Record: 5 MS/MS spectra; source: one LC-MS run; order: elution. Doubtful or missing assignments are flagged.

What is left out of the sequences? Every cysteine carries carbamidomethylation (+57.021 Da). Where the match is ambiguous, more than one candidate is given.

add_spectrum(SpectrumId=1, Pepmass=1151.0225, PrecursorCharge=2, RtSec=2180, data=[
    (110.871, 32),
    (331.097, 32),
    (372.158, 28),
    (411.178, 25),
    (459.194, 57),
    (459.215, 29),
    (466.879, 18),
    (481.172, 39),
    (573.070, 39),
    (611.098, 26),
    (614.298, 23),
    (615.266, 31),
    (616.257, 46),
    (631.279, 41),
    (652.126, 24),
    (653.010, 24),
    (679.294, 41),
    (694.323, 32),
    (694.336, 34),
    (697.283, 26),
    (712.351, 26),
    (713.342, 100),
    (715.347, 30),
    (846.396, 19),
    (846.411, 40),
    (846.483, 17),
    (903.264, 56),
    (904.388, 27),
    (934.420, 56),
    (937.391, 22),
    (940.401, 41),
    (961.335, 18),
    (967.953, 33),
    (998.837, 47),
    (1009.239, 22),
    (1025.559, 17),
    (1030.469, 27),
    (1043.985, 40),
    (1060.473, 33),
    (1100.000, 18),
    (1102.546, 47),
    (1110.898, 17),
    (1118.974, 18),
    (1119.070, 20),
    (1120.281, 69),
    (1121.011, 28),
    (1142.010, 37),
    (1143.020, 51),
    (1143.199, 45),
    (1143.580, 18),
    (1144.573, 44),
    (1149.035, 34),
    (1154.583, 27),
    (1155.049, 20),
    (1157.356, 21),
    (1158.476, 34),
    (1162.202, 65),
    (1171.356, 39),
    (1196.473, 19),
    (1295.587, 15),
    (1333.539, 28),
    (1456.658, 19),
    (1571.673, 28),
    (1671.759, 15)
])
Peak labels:
ion	m/z
b5	459.215
b7-17	614.298
y6	694.323
b8-18	712.351
b8-17	713.342
y8	940.401
b11	1030.469
precursor-18^2	1142.010
b12	1143.580
y10	1158.476
y13	1456.658
y14	1571.673
Sequences that fit:
  GTNVSATVDGQLSMVM[+15.9949]GEDM[+15.9949]VK: moderate
  GTNVSATVDGQLSM[+15.9949]VMGEDM[+15.9949]VK: very low

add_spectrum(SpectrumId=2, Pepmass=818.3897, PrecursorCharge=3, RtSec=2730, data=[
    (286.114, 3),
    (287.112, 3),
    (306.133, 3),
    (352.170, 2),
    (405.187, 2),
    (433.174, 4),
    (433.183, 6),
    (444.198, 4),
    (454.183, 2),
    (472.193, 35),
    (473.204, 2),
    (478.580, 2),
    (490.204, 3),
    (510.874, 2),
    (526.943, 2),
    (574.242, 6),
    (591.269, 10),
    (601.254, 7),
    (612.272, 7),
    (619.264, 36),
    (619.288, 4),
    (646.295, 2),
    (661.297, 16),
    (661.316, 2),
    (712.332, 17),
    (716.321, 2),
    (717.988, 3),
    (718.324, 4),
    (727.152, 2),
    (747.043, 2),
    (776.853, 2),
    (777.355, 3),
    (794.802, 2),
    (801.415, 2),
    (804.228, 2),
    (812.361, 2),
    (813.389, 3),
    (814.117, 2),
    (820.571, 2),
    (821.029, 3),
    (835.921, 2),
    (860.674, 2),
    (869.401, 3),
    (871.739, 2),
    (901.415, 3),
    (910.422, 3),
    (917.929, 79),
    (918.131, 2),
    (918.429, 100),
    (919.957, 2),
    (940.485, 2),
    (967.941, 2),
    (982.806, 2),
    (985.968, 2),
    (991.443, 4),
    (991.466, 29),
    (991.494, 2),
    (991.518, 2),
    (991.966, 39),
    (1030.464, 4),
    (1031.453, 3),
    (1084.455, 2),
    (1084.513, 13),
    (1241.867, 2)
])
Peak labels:
ion	m/z
b5-18	601.254
b5	619.288
y13^2	712.332
b6	716.321
y14^2	776.853
y14^2 13C	777.355
y15^2	812.361
b7-17	813.389
y16^2	869.401
b8	901.415
y17^2	917.929
y17^2 13C	918.429
y18^2	991.466
y18^2 13C	991.966
b9	1030.464
b9 13C	1031.453
y19^2	1084.513
Sequences that fit:
  DGLWFPNAEPPAHLTGEYPADR: high
Calculated monoisotopic mass: 2452.1448 Da | Intensity explained: 60%

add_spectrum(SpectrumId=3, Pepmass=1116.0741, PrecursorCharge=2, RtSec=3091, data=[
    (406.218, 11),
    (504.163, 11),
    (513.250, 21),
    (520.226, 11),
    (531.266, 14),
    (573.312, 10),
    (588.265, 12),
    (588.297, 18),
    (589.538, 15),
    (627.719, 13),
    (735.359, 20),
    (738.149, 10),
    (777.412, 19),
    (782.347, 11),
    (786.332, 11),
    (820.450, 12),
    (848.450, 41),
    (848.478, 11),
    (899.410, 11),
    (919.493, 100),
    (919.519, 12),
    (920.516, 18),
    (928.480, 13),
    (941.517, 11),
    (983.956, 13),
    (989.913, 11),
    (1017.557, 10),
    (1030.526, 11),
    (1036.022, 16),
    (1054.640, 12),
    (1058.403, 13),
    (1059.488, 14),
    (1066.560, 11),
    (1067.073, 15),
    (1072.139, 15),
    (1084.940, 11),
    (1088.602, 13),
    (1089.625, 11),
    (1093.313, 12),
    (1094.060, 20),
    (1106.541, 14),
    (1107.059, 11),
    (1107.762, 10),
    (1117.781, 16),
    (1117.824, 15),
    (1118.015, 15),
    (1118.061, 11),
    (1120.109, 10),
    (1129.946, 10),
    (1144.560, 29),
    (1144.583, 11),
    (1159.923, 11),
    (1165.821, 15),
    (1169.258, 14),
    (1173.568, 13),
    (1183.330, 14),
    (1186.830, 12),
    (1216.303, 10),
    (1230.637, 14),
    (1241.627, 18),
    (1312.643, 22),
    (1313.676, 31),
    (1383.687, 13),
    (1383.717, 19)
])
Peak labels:
ion	m/z
b7	588.297
b8	735.359
y6	782.347
b9	848.478
b10	919.493
y20-18^2	1036.022
precursor-18^2	1107.059
y10	1144.560
y12	1312.643
y13	1383.687
Sequences that fit:
  AAFGALGFIAPAPPAPYEESVR: high
Calculated monoisotopic mass: 2230.1423 Da | Intensity explained: 25%

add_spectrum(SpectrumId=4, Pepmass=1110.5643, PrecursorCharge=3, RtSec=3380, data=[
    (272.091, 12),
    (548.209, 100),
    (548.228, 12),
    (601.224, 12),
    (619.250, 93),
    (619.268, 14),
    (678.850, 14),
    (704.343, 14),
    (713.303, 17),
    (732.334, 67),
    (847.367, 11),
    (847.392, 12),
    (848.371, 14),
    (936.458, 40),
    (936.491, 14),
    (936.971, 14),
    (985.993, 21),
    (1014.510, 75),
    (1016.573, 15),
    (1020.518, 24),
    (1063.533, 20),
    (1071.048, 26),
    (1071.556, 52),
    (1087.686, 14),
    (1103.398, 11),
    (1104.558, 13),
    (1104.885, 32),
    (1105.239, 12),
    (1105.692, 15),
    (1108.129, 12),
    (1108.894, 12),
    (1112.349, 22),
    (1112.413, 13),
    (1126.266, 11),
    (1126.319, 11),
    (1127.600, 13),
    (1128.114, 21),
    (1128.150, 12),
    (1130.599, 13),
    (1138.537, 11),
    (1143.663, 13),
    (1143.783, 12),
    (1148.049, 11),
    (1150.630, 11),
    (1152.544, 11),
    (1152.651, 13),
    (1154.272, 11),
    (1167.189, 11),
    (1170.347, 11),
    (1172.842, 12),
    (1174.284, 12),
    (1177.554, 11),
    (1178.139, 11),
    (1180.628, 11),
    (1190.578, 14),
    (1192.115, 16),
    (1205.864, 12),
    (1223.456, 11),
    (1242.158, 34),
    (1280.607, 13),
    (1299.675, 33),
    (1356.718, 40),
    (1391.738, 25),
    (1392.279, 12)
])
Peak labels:
ion	m/z
b5	548.228
b6	619.268
b7	732.334
b8	847.392
y16^2	936.458
y16^2 13C	936.971
y17^2	985.993
y18^2	1014.510
y19^2	1071.048
y19^2 13C	1071.556
precursor-18^3	1104.558
precursor-17^3	1104.885
y20^2	1127.600
y20^2 13C	1128.114
y22^2	1242.158
y23^2	1299.675
y25^2	1391.738
Sequences that fit:
  AAEFEALDTQILGVSVDSQFSHLAWIQTPR: high
Calculated monoisotopic mass: 3328.6728 Da | Intensity explained: 38%

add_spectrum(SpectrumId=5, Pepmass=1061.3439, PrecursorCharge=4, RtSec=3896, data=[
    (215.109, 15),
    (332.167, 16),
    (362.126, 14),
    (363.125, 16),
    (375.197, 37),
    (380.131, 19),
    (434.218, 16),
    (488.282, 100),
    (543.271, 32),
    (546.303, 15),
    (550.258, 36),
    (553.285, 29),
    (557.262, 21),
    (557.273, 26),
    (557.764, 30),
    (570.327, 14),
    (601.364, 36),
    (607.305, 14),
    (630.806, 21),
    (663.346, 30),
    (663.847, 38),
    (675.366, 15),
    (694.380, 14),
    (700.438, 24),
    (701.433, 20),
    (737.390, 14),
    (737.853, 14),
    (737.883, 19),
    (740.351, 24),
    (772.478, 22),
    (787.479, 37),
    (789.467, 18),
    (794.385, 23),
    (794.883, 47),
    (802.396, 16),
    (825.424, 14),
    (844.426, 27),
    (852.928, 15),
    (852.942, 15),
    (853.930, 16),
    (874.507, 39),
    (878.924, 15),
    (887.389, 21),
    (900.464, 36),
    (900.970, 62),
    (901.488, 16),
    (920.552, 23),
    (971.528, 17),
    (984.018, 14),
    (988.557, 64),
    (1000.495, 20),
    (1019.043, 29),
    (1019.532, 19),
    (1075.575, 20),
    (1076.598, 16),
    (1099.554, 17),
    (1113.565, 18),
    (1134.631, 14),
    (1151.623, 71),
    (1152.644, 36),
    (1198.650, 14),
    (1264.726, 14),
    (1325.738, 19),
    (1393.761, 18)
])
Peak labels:
ion	m/z
y5	601.364
y6	700.438
y6 13C	701.433
y7	787.479
y8	874.507
y9-17	971.528
y9	988.557
b11	1099.554
y10-17	1134.631
y10	1151.623
y10 13C	1152.644
y11	1264.726
b13	1325.738
y12	1393.761
Sequences that fit:
  VLPGWGTAGIM[+15.9949]LIFMTLFAIFLTIILEIYNSSVILDIK: low

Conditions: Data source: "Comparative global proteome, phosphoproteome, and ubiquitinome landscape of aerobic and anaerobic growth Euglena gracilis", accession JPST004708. The analysed material came from Euglena gracilis. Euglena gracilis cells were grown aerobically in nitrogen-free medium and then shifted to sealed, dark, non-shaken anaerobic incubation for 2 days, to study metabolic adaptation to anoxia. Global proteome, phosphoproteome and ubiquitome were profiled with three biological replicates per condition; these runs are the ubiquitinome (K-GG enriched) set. Guanidine lysis, reduction/alkylation, methanol/chloroform precipitation, Trypsin/Lys-C digestion; K-epsilon-GG peptide immunoaffinity enrichment; nanoElute 2 LC with timsTOF HT, 60 min DDA, FragPipe search. The sample: strain: NIES-48; material: cells; treatment: anaerobic (sealed, dark, no shaking, 2 days); medium: nitrogen-free modified Cramer-Myers medium pH 3.5; extract: K-epsilon-GG ubiquitin remnant peptide enrichment; method: timsTOF HT, 60 min gradient, DDA. For digestion, trypsin was used.